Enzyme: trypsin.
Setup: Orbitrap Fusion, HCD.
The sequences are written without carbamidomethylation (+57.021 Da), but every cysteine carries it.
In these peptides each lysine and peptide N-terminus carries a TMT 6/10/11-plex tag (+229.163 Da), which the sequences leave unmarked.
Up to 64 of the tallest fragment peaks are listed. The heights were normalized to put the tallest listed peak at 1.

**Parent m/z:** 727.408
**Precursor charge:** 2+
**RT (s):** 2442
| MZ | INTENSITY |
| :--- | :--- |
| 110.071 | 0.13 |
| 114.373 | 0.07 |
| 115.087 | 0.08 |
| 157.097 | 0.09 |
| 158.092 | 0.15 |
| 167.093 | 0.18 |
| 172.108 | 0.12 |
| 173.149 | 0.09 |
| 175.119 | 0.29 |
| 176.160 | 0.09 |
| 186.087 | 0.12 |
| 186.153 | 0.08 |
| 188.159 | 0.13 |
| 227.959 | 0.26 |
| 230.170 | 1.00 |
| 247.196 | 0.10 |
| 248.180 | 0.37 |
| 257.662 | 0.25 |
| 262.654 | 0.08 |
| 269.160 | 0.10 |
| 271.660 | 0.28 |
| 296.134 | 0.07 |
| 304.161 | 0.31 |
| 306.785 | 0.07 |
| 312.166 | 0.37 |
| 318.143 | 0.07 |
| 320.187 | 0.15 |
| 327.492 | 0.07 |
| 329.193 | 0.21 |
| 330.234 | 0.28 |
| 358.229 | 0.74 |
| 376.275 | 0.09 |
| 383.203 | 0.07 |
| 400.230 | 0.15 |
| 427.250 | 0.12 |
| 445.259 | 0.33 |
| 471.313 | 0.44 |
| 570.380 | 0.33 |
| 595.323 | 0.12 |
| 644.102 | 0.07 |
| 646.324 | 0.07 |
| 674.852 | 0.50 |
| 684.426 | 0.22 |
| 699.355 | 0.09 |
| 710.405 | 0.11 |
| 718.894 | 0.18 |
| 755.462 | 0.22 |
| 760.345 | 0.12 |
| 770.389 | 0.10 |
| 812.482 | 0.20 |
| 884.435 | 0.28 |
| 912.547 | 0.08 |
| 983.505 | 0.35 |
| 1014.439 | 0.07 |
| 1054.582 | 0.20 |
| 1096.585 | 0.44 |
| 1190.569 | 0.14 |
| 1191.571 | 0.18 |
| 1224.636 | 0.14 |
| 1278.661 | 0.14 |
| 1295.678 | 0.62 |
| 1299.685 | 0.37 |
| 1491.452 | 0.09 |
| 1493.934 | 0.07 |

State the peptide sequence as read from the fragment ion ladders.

The precursor ion at m/z 727.408 carries charge 2+, so its neutral mass is 1452.801 Da.

Reading the y ions from the C-terminus, with water plus a proton (19.018) as the start:
y1 175.119: +156.101 = R
y3 329.193: +154.074 = a gap consistent with G + P
y4 400.230: +71.037 = A
y? 699.355: +299.125 = an unread stretch
y? 770.389: +71.034 = A
y? 884.435: +114.046 = N
y? 983.505: +99.070 = V
y? 1096.585: +113.080 = L/I
Going from the last y ion to the whole peptide (MH+): 357.22 = Q with the terminal +229.16

Reading the b ions from the N-terminus, with a proton (1.007) as the start:
b1 358.229: +357.222 = Q with the terminal +229.16
b2 471.313: +113.084 = L/I
b3 570.380: +99.067 = V
b4 684.426: +114.046 = N
b5 755.462: +71.036 = A
b6 812.482: +57.020 = G
b8 1054.582: +242.100 = a gap consistent with N + Q

Result: QLVNAG(242.100 Da)A(154.074 Da)R, incomplete where a mass is shown. L stands for leucine or isoleucine, which have the same mass.

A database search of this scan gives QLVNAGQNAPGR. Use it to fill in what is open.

242.100 = QN (calculated 242.102)
154.074 = PG (calculated 154.074)
Total: 1452.800 Da calculated, 1452.801 Da from the precursor.

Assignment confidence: firm
Identified fragments: 175.12 y(1); 329.19 y(3); 400.23 y(4); 699.36 y(7); 770.39 y(8); 884.44 y(9); 983.51 y(10); 1096.59 y(11); 358.23 b(1); 471.31 b(2); 570.38 b(3); 684.43 b(4); 755.46 b(5); 812.48 b(6); 1054.58 b(8); 158.09 y(1)-NH3; 312.17 y(3)-NH3; 383.20 y(4)-NH3; 330.23 a(1); 718.89 precursor-NH3++; 186.09 int NA; 230.17 cleaved tag